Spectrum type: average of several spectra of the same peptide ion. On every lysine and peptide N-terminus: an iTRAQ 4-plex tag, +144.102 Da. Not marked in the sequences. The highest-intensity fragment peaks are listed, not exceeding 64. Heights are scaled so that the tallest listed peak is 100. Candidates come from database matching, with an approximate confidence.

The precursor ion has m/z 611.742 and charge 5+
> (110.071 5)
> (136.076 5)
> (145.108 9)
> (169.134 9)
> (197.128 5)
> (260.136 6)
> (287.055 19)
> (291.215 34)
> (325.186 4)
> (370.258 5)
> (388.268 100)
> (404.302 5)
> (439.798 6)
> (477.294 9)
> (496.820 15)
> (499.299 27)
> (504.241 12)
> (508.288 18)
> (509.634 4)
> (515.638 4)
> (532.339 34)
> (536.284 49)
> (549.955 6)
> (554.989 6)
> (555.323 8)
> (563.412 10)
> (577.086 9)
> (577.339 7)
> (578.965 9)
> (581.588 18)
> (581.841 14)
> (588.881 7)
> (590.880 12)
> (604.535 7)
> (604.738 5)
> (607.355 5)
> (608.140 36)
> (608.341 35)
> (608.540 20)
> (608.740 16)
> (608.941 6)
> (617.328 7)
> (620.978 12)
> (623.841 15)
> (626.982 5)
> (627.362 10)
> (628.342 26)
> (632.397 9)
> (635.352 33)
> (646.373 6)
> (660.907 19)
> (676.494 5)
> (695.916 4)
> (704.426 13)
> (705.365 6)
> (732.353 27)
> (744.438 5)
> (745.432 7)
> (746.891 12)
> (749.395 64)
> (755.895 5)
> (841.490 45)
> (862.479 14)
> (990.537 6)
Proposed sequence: TEEIDLEKYTHSGSIANTTLKK, probability 99%
Monoisotopic mass: 3053.6732 Da
Explained intensity: 40%
Bond coverage: 15 of 21
Fragment ions: Imm-H at 110.07 | Imm-Y at 136.08 | intact tag at 145.11 | y_1 at 291.22 | y_5++ at 439.80 | y_6++ at 496.82 | b_3 at 504.24 | y_12+++ at 515.64 | y_7++ at 532.34 | b_11+++ at 549.96 | y_2 at 563.41 | b_12+++ at 578.97 | y_8++ at 588.88 | precursor-H2O^5 at 608.14 | precursor-NH3^5 at 608.34 | precursor-NH3^5 13C at 608.54 | precursor-NH3^5 13C2 at 608.74 | precursor-NH3^5 13C3 at 608.94 | b_4 at 617.33 | b_8++ at 623.84 | b_14+++ at 626.98 | y_9++ at 632.40 | y_10++ at 660.91 | y_3 at 676.49 | y_11-NH3++ at 695.92 | y_11++ at 704.43 | b_5 at 732.35 | b_10-H2O++ at 746.89 | b_10++ at 755.90

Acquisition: Material from Plasmodium falciparum was analysed. Fragmentation was done with HCD.